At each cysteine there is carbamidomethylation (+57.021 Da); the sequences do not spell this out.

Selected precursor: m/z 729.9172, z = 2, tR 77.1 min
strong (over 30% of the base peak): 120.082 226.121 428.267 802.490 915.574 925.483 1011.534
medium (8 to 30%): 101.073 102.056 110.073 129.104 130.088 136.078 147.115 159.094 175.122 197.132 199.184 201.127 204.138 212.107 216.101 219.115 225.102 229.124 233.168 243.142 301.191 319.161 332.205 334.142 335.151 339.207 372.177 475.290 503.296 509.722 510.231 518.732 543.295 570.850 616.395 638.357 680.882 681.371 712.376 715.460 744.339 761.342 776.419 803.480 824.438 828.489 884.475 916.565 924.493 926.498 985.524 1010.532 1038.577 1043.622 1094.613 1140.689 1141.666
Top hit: FGNPQLSVIALGSR, probability 0.99
Modified residues: none | Calculated monoisotopic mass: 1457.7991 Da | Mass error: +14.2 ppm | Bond coverage: 8 of 13 | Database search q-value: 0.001 | From protein: Sphingosine-1-phosphate lyase 1 (SGPL1, O95470) | Protein positions: 443-456 | Species: Homo sapiens | Precursor neutral mass: 1457.820 Da | Peptide ends: one end was not made by the enzyme | Order taken from the database: F1-N3, A10-S13
Identified fragments: 101.07 (Imm-Q) | 120.08 (Imm-F) | 175.12 (y1) | 339.21 (int PQL) | 503.30 (y5) | 570.85 (y11²⁺) | 616.40 (y6) | 715.46 (y7) | 802.49 (y8) | 915.57 (y9) | 1010.53 (b10-NH3) | 1043.62 (y10) | 1140.69 (y11)

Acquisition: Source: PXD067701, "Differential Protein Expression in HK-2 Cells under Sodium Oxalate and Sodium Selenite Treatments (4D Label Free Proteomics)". Sample from Homo sapiens. Proteolytic enzyme: trypsin. Instrument and fragmentation method: Q Exactive, HCD.